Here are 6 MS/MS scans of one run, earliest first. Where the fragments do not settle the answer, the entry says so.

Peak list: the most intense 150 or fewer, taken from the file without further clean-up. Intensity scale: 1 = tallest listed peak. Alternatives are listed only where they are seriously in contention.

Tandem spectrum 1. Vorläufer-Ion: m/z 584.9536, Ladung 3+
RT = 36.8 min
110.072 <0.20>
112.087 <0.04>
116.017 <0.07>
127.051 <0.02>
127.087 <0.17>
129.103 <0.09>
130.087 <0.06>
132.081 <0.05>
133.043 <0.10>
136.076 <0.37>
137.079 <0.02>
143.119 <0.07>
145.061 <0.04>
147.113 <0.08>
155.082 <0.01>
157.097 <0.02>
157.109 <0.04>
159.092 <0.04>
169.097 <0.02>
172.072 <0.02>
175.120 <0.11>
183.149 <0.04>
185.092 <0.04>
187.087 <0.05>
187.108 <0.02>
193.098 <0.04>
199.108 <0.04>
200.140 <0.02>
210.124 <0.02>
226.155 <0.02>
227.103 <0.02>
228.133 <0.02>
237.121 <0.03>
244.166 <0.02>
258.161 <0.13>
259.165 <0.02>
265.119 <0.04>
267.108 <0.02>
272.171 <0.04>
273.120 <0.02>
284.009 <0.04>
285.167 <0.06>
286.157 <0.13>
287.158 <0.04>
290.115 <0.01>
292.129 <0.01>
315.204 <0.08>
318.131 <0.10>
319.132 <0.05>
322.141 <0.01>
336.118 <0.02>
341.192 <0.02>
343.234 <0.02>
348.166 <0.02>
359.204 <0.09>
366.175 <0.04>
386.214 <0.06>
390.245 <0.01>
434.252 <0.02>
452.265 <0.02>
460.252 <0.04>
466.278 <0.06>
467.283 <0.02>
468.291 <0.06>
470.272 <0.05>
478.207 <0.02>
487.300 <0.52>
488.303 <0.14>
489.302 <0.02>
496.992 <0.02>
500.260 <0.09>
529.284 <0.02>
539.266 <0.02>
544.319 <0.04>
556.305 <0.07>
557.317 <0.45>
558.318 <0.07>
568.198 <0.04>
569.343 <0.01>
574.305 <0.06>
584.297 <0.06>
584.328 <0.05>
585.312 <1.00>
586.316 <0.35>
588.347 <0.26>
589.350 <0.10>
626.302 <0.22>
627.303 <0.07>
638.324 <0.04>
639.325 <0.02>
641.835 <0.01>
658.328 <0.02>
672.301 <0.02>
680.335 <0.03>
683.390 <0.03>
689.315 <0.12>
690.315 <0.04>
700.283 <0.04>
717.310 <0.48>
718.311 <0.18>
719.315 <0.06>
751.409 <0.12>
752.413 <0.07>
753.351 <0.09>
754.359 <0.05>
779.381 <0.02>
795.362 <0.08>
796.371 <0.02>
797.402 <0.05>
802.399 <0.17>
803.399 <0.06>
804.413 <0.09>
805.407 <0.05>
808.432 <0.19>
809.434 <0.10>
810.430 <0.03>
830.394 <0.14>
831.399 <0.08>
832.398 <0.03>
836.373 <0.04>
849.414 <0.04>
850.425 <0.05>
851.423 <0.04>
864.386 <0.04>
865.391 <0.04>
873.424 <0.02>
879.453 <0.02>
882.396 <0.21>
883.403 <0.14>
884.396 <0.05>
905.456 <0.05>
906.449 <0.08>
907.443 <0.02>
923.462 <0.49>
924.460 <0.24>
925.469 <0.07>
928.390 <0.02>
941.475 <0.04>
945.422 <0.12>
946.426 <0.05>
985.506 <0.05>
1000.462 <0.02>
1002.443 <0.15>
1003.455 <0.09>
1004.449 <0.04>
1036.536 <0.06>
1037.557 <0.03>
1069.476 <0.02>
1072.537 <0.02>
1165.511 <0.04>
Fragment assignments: [(147.113, "y1"), (390.245, "y3"), (487.300, "y4"), (588.347, "y5"), (751.409, "y6"), (808.432, "y7"), (923.462, "y8"), (1036.536, "y9"), (285.167, "b2"), (386.214, "b3"), (500.260, "b4"), (717.310, "b6"), (830.394, "b7"), (945.422, "b8"), (1002.443, "b9"), (1165.511, "b10"), (129.103, "y1-H2O"), (130.087, "y1-NH3"), (470.272, "y4-NH3"), (905.456, "y8-H2O"), (539.266, "b5-H2O"), (700.283, "b6-NH3"), (928.390, "b8-NH3"), (795.362, "b14-NH3^2+"), (689.315, "a6"), (802.399, "a7"), (157.097, "internal PS-CO"), (172.072, "internal NG"), (185.092, "internal PS"), (199.108, "internal TP"), (265.119, "internal YT"), (273.120, "internal TNG"), (322.141, "internal GYT"), (336.118, "internal N[Deamidated]GY"), (341.192, "internal PSR"), (112.087, "imm R-NH3"), (133.043, "imm C(cam)"), (136.076, "imm Y"), (137.079, "imm Y iso1"), (488.303, "y4 iso1"), (489.302, "y4 iso2"), (589.350, "y5 iso1"), (690.315, "a6 iso1"), (718.311, "b6 iso1"), (719.315, "b6 iso2"), (752.413, "y6 iso1"), (803.399, "a7 iso1"), (809.434, "y7 iso1"), (810.430, "y7 iso2"), (831.399, "b7 iso1"), (832.398, "b7 iso2"), (924.460, "y8 iso1"), (925.469, "y8 iso2"), (946.426, "b8 iso1"), (1003.455, "b9 iso1")]
Match: RQTNGC[Carbamidomethyl]LN[Deamidated]GYTPSRK
P(correct): 99%
Chemical formula: C71H117N25O25S
Monoisotopic mass: 1751.8373 Da

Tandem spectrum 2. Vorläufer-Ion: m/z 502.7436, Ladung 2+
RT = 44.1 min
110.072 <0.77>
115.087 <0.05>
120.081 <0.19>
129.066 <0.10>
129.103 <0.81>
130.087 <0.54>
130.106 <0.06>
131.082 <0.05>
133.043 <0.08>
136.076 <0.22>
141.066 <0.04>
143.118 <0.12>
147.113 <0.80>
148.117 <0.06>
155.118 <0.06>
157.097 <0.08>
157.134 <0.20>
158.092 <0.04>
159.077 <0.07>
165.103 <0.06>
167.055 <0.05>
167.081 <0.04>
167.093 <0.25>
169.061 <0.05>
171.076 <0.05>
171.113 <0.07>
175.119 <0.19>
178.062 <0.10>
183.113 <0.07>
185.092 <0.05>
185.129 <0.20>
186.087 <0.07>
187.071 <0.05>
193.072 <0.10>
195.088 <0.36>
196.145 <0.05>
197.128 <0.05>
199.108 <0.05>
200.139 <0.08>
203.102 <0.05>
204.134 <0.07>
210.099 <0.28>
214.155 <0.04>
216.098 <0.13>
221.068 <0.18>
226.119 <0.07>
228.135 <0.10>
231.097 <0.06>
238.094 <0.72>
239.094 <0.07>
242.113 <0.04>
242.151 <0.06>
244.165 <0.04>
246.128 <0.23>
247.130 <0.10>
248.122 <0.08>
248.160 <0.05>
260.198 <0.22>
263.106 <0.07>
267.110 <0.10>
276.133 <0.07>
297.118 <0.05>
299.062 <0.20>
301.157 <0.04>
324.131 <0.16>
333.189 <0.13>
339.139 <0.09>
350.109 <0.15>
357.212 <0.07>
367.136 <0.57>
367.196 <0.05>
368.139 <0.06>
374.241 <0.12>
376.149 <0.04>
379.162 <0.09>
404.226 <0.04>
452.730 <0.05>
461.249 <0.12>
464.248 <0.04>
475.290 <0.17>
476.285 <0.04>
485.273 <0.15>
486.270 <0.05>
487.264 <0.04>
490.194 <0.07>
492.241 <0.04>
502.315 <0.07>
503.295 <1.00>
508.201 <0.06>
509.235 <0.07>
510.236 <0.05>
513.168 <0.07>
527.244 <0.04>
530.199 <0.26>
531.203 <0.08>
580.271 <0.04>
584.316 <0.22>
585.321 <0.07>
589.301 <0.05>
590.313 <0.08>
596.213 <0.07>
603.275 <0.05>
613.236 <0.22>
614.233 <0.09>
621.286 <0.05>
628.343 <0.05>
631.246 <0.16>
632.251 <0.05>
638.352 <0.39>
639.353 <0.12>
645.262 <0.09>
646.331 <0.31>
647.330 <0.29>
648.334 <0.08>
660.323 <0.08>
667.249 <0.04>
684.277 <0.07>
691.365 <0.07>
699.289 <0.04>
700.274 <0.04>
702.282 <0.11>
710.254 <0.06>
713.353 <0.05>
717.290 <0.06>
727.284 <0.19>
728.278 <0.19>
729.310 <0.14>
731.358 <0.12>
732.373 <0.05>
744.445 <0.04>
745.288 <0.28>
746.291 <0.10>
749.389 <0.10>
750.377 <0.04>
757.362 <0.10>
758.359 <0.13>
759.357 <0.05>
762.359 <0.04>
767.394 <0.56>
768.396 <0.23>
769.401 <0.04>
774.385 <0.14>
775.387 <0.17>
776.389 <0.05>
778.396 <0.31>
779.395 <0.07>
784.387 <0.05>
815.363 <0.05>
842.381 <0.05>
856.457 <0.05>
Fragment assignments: [(147.113, "y1"), (260.198, "y2"), (374.241, "y3"), (475.290, "y4"), (638.352, "y5"), (767.394, "y6"), (452.730, "y7^2+"), (238.094, "b2"), (367.136, "b3"), (530.199, "b4"), (631.246, "b5"), (745.288, "b6"), (129.103, "y1-H2O"), (130.087, "y1-NH3"), (357.212, "y3-NH3"), (749.389, "y6-H2O"), (613.236, "b5-H2O"), (727.284, "b6-H2O"), (210.099, "a2"), (339.139, "a3"), (200.139, "internal NI-CO"), (216.098, "internal TN"), (228.135, "internal NI"), (267.110, "internal HE"), (379.162, "internal YTN"), (508.201, "internal EYTN"), (110.072, "imm H"), (136.076, "imm Y"), (130.106, "y1-H2O iso1"), (148.117, "y1 iso1"), (239.094, "b2 iso1"), (368.139, "b3 iso1"), (531.203, "b4 iso1"), (632.251, "b5 iso1"), (639.353, "y5 iso1"), (746.291, "b6 iso1"), (768.396, "y6 iso1"), (769.401, "y6 iso2")]
Match: [Carbamyl]-GHEYTNIK
P(correct): 99%
Chemical formula: C43H65N13O15
Monoisotopic mass: 1003.4723 Da

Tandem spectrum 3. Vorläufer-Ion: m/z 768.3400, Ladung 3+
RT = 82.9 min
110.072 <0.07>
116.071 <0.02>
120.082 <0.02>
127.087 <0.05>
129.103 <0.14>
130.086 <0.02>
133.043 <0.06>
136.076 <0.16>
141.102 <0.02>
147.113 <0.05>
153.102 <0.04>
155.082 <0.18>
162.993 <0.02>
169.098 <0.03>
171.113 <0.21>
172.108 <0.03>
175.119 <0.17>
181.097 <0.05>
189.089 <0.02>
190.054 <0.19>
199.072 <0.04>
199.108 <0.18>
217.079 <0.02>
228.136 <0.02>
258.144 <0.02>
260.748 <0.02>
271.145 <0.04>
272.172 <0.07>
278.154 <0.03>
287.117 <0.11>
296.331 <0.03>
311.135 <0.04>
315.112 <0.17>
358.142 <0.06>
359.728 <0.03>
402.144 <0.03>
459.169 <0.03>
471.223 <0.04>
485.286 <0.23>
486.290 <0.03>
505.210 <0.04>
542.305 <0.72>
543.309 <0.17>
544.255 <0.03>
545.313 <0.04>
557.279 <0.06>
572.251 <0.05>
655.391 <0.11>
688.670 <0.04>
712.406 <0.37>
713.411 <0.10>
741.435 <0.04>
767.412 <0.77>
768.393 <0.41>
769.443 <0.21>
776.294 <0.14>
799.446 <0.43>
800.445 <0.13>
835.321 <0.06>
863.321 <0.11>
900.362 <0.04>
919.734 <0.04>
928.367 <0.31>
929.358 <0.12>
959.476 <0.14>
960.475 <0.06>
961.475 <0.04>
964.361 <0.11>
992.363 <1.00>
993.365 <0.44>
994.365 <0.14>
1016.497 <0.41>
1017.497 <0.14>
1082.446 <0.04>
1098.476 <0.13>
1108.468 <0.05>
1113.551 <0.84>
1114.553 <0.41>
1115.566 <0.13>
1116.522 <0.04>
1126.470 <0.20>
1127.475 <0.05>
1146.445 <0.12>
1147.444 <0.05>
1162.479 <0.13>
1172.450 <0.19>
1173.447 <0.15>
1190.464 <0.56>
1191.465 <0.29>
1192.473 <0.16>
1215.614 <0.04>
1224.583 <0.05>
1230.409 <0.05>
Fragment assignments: [(175.119, "y1"), (485.286, "y5"), (542.305, "y6"), (655.391, "y7"), (712.406, "y8"), (799.446, "y9"), (959.476, "y10"), (1016.497, "y11"), (1113.551, "y12"), (557.279, "y12^2+"), (190.054, "b1"), (776.294, "b6"), (863.321, "b7"), (992.363, "b8"), (1190.464, "b10"), (928.367, "b8-CH4SO"), (1126.470, "b10-CH4SO"), (1172.450, "b10-H2O"), (1162.479, "a10"), (127.087, "internal PG-CO"), (155.082, "internal PG"), (171.113, "internal GL"), (181.097, "internal PT-H2O"), (199.108, "internal PT"), (228.136, "internal GLG"), (258.144, "internal SGL"), (315.112, "internal PGC[Carbamidomethyl]"), (402.144, "internal PGC[Carbamidomethyl]S"), (459.169, "internal PGC[Carbamidomethyl]SG"), (572.251, "internal PGC[Carbamidomethyl]SGL"), (133.043, "imm C(cam)"), (486.290, "y5 iso1"), (543.309, "y6 iso1"), (713.411, "y8 iso1"), (800.445, "y9 iso1"), (960.475, "y10 iso1"), (961.475, "y10 iso2"), (993.365, "b8 iso1"), (994.365, "b8 iso2"), (1017.497, "y11 iso1"), (1114.553, "y12 iso1"), (1115.566, "y12 iso2"), (1127.475, "b10-CH4SO iso1"), (1173.447, "b10-H2O iso1"), (1191.465, "b10 iso1"), (1192.473, "b10 iso2")]
Match: [Acetyl]-M[Oxidation]EERGDSEPTPGC[Carbamidomethyl]SGLGPGGVR
P(correct): 99%
Chemical formula: C91H147N29O37S2
Monoisotopic mass: 2301.9954 Da

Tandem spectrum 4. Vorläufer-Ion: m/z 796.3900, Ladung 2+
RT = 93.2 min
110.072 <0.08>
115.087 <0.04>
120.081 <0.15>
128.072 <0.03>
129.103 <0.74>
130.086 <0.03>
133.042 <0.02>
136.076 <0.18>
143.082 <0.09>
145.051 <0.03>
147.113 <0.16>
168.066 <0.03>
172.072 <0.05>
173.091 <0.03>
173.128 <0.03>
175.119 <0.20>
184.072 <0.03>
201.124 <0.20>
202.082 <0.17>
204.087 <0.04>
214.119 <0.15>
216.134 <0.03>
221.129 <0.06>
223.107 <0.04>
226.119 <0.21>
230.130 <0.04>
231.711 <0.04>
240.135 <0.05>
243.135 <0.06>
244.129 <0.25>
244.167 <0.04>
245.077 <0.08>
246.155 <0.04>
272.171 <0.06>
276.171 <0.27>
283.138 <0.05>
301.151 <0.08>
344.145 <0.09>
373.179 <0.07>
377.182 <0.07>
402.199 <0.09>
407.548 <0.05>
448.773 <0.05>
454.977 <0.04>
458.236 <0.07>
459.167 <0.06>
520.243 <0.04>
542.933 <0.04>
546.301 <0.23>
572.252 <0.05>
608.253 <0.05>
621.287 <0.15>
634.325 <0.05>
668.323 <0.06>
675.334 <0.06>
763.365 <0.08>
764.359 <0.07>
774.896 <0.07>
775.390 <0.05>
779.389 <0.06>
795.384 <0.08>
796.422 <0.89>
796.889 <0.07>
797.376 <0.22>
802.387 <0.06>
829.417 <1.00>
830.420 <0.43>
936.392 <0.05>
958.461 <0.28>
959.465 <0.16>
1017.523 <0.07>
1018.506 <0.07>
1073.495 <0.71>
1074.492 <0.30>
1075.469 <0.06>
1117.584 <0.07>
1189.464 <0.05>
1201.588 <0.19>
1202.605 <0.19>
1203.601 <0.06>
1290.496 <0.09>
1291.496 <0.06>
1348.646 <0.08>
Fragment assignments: [(175.119, "y1"), (246.155, "y2"), (546.301, "y6"), (675.334, "y7"), (829.417, "y9"), (958.461, "y10"), (1073.495, "y11"), (1201.588, "y12"), (1348.646, "y13"), (143.082, "b1"), (244.129, "b2"), (634.325, "b5"), (763.365, "b6"), (226.119, "b2-H2O"), (115.087, "a1"), (216.134, "a2"), (184.072, "internal GSG-H2O"), (202.082, "internal GSG"), (245.077, "internal DE"), (276.171, "internal FK"), (301.151, "internal GSGV"), (520.243, "internal FKDE"), (120.081, "imm F"), (830.420, "y9 iso1"), (959.465, "y10 iso1"), (1074.492, "y11 iso1")]
Match: [Carbamyl]-VTFKDEPGEGSGVAR
P(correct): 99%
Chemical formula: C67H106N20O25
Monoisotopic mass: 1590.7638 Da

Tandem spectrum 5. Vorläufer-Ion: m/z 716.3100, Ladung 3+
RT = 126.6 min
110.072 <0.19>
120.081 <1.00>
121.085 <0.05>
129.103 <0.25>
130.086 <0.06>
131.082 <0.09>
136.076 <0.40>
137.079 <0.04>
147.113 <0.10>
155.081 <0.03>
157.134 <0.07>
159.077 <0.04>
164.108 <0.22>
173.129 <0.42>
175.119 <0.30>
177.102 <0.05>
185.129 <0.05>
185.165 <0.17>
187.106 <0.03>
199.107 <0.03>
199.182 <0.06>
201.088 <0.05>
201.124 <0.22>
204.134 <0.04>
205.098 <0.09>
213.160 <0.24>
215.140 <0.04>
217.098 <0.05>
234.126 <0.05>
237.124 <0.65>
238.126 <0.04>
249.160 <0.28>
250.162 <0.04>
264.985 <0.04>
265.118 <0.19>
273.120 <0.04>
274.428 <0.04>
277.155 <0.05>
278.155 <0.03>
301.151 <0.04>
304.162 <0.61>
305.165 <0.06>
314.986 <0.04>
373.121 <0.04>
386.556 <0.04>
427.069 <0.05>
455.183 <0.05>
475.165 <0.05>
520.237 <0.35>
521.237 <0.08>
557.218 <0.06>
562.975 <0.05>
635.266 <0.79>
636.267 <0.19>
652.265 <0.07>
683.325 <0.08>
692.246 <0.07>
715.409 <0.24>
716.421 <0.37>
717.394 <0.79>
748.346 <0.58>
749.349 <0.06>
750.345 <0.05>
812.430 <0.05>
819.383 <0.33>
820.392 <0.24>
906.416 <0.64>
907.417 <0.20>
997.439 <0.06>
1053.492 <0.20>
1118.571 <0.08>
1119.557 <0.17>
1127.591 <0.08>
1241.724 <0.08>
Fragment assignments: [(175.119, "y1"), (304.162, "y2"), (520.237, "y4"), (635.266, "y5"), (748.346, "y6"), (819.383, "y7"), (906.416, "y8"), (1053.492, "y9"), (265.118, "b2"), (692.246, "b7-H2O"), (237.124, "a2"), (131.082, "internal TG-CO"), (155.081, "internal GP"), (157.134, "internal AI-CO"), (159.077, "internal TG"), (177.102, "internal GF-CO"), (185.129, "internal AI"), (205.098, "internal GF"), (120.081, "imm F"), (136.076, "imm Y"), (121.085, "imm F iso1"), (137.079, "imm Y iso1"), (238.126, "a2 iso1"), (305.165, "y2 iso1"), (521.237, "y4 iso1"), (636.267, "y5 iso1"), (749.349, "y6 iso1"), (820.392, "y7 iso1"), (907.417, "y8 iso1")]
Match: TYGN[Deamidated]TDGPETGFSAIDTDER
P(correct): 70%
Could also be: TYGNTDGPETGFSAIDTDER via the M+1 peak, 20%
The extra dalton could be deamidation or an isotope peak.

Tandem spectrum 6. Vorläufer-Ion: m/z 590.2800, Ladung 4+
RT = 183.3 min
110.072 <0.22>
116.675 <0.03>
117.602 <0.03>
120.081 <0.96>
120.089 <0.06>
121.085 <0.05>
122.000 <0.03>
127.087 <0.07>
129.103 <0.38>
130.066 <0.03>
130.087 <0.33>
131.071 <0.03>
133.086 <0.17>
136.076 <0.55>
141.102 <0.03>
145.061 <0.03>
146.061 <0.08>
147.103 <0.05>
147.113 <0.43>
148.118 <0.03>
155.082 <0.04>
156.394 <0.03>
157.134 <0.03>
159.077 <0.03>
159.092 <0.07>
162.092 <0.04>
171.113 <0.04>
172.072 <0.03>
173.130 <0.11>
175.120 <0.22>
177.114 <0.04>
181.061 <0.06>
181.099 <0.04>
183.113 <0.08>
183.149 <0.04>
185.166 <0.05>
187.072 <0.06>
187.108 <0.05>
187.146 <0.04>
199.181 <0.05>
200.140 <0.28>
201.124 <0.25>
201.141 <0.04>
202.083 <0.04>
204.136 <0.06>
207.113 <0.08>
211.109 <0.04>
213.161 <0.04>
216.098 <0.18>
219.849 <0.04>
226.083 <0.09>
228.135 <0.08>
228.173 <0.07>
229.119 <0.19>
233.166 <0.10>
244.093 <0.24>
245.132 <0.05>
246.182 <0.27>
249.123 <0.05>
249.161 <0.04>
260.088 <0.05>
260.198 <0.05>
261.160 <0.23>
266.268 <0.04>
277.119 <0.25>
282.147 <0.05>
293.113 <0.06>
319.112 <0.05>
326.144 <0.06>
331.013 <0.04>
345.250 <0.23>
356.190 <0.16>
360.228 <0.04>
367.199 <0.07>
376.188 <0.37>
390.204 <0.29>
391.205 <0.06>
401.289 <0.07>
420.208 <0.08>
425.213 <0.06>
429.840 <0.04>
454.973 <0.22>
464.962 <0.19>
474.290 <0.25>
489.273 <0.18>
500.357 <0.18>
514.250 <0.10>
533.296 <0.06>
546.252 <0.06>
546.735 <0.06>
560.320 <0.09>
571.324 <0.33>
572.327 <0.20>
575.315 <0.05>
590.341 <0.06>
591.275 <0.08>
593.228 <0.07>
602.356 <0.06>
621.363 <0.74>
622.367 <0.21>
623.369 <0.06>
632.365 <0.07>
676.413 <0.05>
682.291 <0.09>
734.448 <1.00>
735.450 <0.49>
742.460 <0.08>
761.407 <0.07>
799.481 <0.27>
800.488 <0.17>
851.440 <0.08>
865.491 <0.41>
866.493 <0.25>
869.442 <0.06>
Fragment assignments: [(147.113, "y1"), (246.182, "y2"), (345.250, "y3"), (173.130, "y3^2+"), (474.290, "y4"), (621.363, "y5"), (734.448, "y6"), (865.491, "y7"), (319.112, "b3"), (593.228, "b5"), (129.103, "y1-H2O"), (130.087, "y1-NH3"), (228.173, "y2-H2O"), (376.188, "internal FEV"), (390.204, "internal LFE"), (489.273, "internal LFEV"), (110.072, "imm H"), (120.081, "imm F"), (121.085, "imm F iso1"), (148.118, "y1 iso1"), (391.205, "internal LFE iso1"), (622.367, "y5 iso1"), (623.369, "y5 iso2"), (735.450, "y6 iso1"), (866.493, "y7 iso1")]
Match: M[Oxidation]NGHHQQNGVENMMLFEVVK
P(correct): 85%
Chemical formula: C99H156N30O31S3
Monoisotopic mass: 2357.0715 Da

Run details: The sample derives from Homo sapiens. Recorded for this sample: strain: HEK293T; material: cells; method: Q Exactive, data-dependent MS/MS. For digestion, trypsin was used. Fragmentation technique: HCD.